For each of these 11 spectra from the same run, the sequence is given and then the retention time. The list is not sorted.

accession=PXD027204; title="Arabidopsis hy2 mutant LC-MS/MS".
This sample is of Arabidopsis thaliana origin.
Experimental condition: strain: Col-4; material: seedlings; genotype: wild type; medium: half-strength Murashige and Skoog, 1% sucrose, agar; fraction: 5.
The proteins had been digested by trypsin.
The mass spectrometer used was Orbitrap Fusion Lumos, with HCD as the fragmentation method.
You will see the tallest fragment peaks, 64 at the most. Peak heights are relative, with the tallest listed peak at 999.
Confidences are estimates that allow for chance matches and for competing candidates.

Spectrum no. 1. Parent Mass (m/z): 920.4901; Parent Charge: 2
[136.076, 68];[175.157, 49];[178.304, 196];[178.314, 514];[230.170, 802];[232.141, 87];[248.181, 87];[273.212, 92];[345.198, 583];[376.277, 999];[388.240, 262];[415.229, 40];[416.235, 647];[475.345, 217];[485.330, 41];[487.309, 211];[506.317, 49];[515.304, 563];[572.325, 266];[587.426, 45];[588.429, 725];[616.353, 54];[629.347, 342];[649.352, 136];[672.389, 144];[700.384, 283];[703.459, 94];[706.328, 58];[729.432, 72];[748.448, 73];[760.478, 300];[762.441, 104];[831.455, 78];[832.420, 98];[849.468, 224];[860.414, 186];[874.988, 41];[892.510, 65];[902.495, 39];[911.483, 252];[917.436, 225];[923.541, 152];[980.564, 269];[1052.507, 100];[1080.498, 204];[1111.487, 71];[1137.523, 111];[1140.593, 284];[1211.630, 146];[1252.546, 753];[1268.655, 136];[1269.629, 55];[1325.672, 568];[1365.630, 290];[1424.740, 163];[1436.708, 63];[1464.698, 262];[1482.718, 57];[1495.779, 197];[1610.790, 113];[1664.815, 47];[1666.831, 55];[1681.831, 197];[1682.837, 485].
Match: (tmt)-DAVGGAC(cam)GYGDLVK(tmt) (prob. 99%)
Matched peaks: imm(Y) 136.076 | cleaved tag 230.170 | b1 345.198 | y1 376.277 | a2 388.240 | b2 416.235 | y2 475.345 | a3 487.309 | b3 515.304 | b4 572.325 | y3 588.429 | b5 629.347 | a6 672.389 | b6 700.384 | y4 703.459 | y5 760.478 | a7 832.420 | b7 860.414 | prec-H2O(2+) 911.483 | b8 917.436 | y6 923.541 | y7 980.564 | a9 1052.507 | b9 1080.498 | b10 1137.523 | y8 1140.593 | y9 1211.630 | b11 1252.546 | y10 1268.655 | y11 1325.672 | b12 1365.630 | y12 1424.740 | a13 1436.708 | b13 1464.698 | y13 1495.779
Elution time: 63.2 minutes

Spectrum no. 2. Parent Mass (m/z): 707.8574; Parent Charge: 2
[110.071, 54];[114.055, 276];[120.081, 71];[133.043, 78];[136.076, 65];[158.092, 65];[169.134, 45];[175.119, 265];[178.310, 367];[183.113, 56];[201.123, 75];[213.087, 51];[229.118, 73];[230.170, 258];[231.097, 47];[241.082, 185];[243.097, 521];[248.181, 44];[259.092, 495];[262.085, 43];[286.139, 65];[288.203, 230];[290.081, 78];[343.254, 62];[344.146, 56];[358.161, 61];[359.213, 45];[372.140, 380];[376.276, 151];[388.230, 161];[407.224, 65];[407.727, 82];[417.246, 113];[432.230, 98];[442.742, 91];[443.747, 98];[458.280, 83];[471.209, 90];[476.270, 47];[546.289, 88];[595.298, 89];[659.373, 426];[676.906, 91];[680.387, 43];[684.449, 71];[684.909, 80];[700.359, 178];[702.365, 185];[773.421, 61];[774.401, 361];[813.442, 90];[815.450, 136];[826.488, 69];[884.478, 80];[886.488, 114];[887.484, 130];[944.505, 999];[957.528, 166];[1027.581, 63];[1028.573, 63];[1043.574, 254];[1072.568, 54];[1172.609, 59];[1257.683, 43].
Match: (ac)-AEEVGLDLEELR (prob. 99%)
Matched peaks: b1 114.055 | y1-NH3 158.092 | y1 175.119 | int(EV-CO) 201.123 | int(EV) 229.118 | int(EE-CO) 231.097 | int(EE-H2O) 241.082 | b2 243.097 | int(EE) 259.092 | int(EVG) 286.139 | y2 288.203 | a3 344.146 | int(EEV) 358.161 | b3 372.140 | y3 417.246 | b4 471.209 | y4 546.289 | y5 659.373 | y6 774.401 | y7 887.484 | y8 944.505 | y9 1043.574 | y10 1172.609
Elution time: 94.6 minutes

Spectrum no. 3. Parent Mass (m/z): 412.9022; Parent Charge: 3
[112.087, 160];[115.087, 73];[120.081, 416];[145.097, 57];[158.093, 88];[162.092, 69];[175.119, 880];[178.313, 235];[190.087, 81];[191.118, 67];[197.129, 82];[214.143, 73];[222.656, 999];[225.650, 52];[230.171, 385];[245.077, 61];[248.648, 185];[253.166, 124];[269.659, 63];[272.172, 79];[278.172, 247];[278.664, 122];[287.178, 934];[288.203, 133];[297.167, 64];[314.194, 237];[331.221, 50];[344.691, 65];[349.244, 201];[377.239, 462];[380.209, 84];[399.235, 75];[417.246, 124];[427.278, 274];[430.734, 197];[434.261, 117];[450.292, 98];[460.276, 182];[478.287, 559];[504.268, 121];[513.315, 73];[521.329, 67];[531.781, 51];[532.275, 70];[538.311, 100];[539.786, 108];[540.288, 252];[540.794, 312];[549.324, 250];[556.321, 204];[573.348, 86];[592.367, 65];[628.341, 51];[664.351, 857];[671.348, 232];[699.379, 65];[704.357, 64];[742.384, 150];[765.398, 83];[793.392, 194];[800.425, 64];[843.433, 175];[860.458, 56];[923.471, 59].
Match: (tmt)-FTADELRR (prob. 99%)
Matched peaks: imm(R-NH3) 112.087 | imm(F) 120.081 | y1-NH3 158.093 | y1 175.119 | y3-NH3(2+) 214.143 | y3(2+) 222.656 | cleaved tag 230.171 | int(DE) 245.077 | y4-H2O(2+) 278.172 | y4-NH3(2+) 278.664 | y4(2+) 287.178 | y2-NH3 314.194 | y2 331.221 | y5(2+) 344.691 | a1 349.244 | b1 377.239 | y6(2+) 380.209 | int(ELR) 399.235 | y3-NH3 427.278 | y7(2+) 430.734 | a2 450.292 | b2-H2O 460.276 | b2 478.287 | a3 521.329 | b3 549.324 | y4-NH3 556.321 | y4 573.348 | b4 664.351 | y5-NH3 671.348 | y6-NH3 742.384 | a5 765.398 | b5 793.392 | y7-NH3 843.433 | y7 860.458
Elution time: 36.8 minutes

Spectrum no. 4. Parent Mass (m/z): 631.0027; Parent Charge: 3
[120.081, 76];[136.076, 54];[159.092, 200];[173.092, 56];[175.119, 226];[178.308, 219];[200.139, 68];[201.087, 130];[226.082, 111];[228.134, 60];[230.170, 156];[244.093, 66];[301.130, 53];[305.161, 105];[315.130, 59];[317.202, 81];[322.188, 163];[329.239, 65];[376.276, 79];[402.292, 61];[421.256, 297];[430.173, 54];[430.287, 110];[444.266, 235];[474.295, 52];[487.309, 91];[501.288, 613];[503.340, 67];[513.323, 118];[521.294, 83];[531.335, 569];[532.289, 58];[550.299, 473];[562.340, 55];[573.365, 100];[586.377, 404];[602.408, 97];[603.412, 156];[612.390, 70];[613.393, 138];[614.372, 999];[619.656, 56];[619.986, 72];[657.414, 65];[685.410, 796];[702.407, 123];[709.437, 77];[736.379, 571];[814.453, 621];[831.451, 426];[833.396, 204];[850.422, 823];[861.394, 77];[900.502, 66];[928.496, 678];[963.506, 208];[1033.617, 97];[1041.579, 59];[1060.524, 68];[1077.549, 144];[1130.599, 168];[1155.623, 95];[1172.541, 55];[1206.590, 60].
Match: (tmt)-VDGIAENLNWEVFR (prob. 99%)
Matched peaks: imm(F) 120.081 | imm(W) 159.092 | int(AE-CO) 173.092 | y1 175.119 | int(NL-CO) 200.139 | int(AE) 201.087 | int(EN-H2O) 226.082 | int(NL) 228.134 | cleaved tag 230.170 | int(EN) 244.093 | int(NW) 301.130 | y2-NH3 305.161 | int(AEN) 315.130 | y2 322.188 | b1 329.239 | y3 421.256 | int(NWE) 430.173 | b2 444.266 | b3 501.288 | y4-H2O 532.289 | y4 550.299 | a4 586.377 | b4 614.372 | a5 657.414 | b5 685.410 | y5 736.379 | b6 814.453 | y6-NH3 833.396 | y6 850.422 | a7 900.502 | b7 928.496 | y7 963.506 | b8 1041.579 | y8-NH3 1060.524 | y8 1077.549 | b9 1155.623 | y9 1206.590
Elution time: 99.2 minutes

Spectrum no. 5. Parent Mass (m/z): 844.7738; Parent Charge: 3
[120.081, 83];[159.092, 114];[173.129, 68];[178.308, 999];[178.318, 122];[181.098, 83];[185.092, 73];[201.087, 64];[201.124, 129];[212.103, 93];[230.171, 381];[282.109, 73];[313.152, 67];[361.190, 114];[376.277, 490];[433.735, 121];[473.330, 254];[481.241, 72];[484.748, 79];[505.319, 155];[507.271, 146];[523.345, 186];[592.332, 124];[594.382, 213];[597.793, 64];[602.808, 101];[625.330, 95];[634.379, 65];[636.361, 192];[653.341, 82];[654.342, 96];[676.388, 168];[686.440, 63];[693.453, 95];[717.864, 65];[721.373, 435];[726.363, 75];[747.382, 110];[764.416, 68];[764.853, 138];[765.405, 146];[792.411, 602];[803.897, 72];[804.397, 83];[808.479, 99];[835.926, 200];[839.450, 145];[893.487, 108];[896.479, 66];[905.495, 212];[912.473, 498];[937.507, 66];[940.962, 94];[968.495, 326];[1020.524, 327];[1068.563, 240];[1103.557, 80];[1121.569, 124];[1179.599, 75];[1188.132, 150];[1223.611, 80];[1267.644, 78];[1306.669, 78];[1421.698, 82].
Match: (tmt)-FIDAYELGEAEQEDVAFK(tmt) (prob. 99%)
Matched peaks: imm(F) 120.081 | cleaved tag 230.171 | y1 376.277 | y2 523.345 | y3 594.382 | b4 676.388 | y4 693.453 | y11(2+) 726.363 | y5 808.479 | b5 839.450 | b6 968.495 | b9 1267.644
Elution time: 99.3 minutes

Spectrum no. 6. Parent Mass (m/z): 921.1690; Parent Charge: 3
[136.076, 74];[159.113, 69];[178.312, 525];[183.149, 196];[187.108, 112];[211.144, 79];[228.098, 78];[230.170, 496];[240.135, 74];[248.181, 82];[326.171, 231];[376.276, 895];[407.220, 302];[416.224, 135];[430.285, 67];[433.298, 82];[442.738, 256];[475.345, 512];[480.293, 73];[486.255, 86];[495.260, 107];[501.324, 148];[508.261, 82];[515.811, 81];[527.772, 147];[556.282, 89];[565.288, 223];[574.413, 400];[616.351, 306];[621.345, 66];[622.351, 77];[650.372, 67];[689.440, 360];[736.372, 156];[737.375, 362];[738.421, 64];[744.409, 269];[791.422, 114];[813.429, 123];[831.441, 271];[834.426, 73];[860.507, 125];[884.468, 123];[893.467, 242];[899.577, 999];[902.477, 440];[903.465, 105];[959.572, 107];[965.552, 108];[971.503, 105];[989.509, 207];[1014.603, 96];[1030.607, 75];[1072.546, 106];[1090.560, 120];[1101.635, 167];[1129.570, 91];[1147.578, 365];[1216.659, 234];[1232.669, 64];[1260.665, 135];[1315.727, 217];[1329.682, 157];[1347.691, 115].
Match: (tmt)-SLADQSASTGISVVDSDPIDVVK(tmt) (prob. 99%)
Matched peaks: int(SV-CO) 159.113 | int(PI-CO) 183.149 | int(SV) 187.108 | int(PI) 211.144 | cleaved tag 230.170 | int(DPI) 326.171 | y1 376.276 | b2 430.285 | y2 475.345 | b3 501.324 | y3 574.413 | b4 616.351 | y4 689.440 | b5 744.409 | b6-H2O 813.429 | b6 831.441 | b7-H2O 884.468 | y6 899.577 | b7 902.477 | b8-H2O 971.503 | b8 989.509 | y7 1014.603 | b9-H2O 1072.546 | b9 1090.560 | y8 1101.635 | b10-H2O 1129.570 | b10 1147.578 | y9 1216.659 | a11 1232.669 | b11 1260.665 | y10 1315.727 | b12-H2O 1329.682 | b12 1347.691
Elution time: 90.8 minutes

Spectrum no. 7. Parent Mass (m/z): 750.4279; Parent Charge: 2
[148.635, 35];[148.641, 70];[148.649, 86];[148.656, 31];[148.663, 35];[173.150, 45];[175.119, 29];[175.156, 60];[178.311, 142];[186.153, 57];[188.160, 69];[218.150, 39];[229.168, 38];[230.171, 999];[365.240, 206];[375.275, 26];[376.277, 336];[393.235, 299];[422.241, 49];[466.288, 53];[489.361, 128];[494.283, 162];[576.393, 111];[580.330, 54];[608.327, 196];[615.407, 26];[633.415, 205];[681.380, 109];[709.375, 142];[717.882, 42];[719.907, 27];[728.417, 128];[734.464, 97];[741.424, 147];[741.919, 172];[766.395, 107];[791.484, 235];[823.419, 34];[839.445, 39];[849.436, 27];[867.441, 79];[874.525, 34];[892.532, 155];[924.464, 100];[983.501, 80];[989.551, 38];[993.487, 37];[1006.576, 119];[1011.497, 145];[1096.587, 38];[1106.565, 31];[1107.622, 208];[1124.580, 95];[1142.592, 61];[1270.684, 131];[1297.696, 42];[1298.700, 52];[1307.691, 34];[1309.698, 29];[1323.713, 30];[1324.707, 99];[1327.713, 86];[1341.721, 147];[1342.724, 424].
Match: (tmt)-YTNTGTGSLK(tmt) (prob. 99%)
Matched peaks: cleaved tag 230.171 | a1 365.240 | y1 376.277 | b1 393.235 | a2 466.288 | y2 489.361 | b2 494.283 | y3 576.393 | a3 580.330 | b3 608.327 | y4-H2O 615.407 | y4 633.415 | a4 681.380 | b4 709.375 | y5 734.464 | prec-H2O(2+) 741.424 | prec-NH3(2+) 741.919 | b5 766.395 | y6 791.484 | a6 839.445 | b6-H2O 849.436 | b6 867.441 | y7-H2O 874.525 | y7 892.532 | b7 924.464 | a8 983.501 | y8-NH3 989.551 | b8-H2O 993.487 | y8 1006.576 | b8 1011.497 | a9 1096.587 | b9-H2O 1106.565 | y9 1107.622 | b9 1124.580
Elution time: 36.8 minutes

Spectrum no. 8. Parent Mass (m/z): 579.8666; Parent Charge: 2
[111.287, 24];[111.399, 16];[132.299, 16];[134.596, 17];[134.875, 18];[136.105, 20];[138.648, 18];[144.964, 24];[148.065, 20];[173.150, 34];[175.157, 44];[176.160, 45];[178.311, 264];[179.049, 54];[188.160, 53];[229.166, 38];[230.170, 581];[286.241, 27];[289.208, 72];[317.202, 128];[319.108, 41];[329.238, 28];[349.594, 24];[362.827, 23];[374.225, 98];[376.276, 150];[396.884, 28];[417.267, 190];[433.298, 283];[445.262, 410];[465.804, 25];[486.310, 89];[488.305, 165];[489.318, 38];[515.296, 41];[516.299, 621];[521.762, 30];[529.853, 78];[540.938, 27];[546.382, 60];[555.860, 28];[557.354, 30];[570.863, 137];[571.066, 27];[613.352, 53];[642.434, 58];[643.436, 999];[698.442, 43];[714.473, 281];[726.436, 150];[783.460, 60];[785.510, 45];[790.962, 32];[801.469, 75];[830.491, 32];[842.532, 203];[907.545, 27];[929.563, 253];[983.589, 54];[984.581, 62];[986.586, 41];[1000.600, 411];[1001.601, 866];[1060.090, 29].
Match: (tmt)-SGAAPLGK(tmt) (prob. 99%)
Matched peaks: cleaved tag 230.170 | a1 289.208 | b1 317.202 | b2 374.225 | y1 376.276 | a3 417.267 | y2 433.298 | b3 445.262 | a4 488.305 | b4 516.299 | y3 546.382 | prec-H2O(2+) 570.863 | b5 613.352 | y4 643.436 | a6 698.442 | y5 714.473 | b6 726.436 | b7 783.460 | y6 785.510 | y7 842.532
Elution time: 29.0 minutes

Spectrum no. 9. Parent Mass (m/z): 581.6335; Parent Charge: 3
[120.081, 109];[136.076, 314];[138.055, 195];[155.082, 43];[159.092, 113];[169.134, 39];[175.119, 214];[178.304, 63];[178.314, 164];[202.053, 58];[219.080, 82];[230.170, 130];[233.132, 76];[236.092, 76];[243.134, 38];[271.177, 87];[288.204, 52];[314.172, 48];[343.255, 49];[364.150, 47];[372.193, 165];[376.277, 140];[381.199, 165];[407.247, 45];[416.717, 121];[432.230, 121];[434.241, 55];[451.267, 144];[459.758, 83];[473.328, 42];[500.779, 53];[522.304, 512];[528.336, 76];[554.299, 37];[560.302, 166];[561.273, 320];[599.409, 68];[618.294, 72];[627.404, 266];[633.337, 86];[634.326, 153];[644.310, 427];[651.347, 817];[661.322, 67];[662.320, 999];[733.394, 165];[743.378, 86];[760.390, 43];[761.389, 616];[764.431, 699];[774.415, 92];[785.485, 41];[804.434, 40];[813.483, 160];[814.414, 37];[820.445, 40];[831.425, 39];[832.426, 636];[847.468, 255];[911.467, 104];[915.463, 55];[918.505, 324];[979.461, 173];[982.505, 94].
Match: (tmt)-SDETVAM(ox)IEAYLR (prob. 99%)
Matched peaks: imm(Y) 136.076 | y1 175.119 | int(AM(ox)) 219.080 | cleaved tag 230.170 | int(IE) 243.134 | y2-NH3 271.177 | y2 288.204 | int(IEA) 314.172 | int(EAY) 364.150 | b2 432.230 | y3-NH3 434.241 | y3 451.267 | y4 522.304 | prec-CH4SO(3+) 560.302 | b3 561.273 | y5-H2O 633.337 | y5-NH3 634.326 | b4-H2O 644.310 | y5 651.347 | b4 662.320 | a5 733.394 | b5-H2O 743.378 | b5 761.389 | y6 764.431 | a6 804.434 | b6-H2O 814.414 | b6 832.426 | y7-CH4SO 847.468 | y7 911.467 | b7-CH4SO 915.463 | y8-CH4SO 918.505 | b7 979.461 | y8 982.505
Elution time: 93.9 minutes

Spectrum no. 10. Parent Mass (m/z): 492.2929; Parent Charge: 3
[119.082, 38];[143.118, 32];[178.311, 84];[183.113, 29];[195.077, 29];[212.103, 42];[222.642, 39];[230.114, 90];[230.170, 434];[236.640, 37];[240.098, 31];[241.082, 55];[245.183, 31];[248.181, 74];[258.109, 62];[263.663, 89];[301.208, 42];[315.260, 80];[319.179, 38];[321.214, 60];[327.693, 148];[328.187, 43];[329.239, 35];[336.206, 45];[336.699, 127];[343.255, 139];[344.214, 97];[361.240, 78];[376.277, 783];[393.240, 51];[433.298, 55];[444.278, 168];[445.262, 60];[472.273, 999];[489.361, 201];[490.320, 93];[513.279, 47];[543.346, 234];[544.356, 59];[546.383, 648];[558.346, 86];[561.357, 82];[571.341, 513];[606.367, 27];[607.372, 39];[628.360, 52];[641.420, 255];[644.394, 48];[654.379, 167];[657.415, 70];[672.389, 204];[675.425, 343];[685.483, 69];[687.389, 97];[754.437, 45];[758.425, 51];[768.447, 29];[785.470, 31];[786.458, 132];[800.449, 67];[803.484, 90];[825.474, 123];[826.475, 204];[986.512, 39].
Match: (tmt)-GGQVTQEGLK(tmt) (prob. 99%)
Matched peaks: int(TQ-H2O) 212.103 | int(TQ) 230.114 | cleaved tag 230.170 | int(QE-H2O) 240.098 | y2(2+) 245.183 | int(QE) 258.109 | b2 344.214 | y1 376.277 | y5-H2O(2+) 393.240 | a3 444.278 | b3 472.273 | y2 489.361 | a4 543.346 | y3 546.383 | b4 571.341 | a5 644.394 | b5-H2O 654.379 | y4-H2O 657.415 | b5 672.389 | y4 675.425 | y5-H2O 785.470 | y5-NH3 786.458 | b6 800.449 | y5 803.484 | b8 986.512
Elution time: 32.5 minutes

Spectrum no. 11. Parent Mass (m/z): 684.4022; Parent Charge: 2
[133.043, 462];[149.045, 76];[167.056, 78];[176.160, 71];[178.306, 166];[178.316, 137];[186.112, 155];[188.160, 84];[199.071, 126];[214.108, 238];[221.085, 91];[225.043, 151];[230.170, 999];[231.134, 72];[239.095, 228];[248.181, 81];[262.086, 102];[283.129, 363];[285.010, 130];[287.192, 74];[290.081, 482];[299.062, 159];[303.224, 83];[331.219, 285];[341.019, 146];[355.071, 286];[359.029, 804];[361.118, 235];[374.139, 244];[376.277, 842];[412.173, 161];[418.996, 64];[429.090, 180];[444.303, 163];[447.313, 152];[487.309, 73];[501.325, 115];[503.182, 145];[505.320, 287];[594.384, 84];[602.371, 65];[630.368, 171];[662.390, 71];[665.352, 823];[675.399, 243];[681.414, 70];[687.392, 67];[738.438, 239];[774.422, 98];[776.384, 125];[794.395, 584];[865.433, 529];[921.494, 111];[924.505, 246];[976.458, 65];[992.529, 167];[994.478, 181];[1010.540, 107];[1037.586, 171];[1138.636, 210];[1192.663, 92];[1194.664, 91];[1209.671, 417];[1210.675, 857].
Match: (tmt)-TLGEGSFAK(tmt) (prob. 99%)
Matched peaks: cleaved tag 230.170 | a1 303.224 | b1 331.219 | y1 376.277 | b2 444.303 | y2 447.313 | b3 501.325 | y3 594.384 | a4 602.371 | b4 630.368 | prec-H2O(2+) 675.399 | y4 681.414 | b5 687.392 | y5 738.438 | b6 774.422 | b7 921.494 | y7 924.505 | b8 992.529 | y8 1037.586
Elution time: 52.9 minutes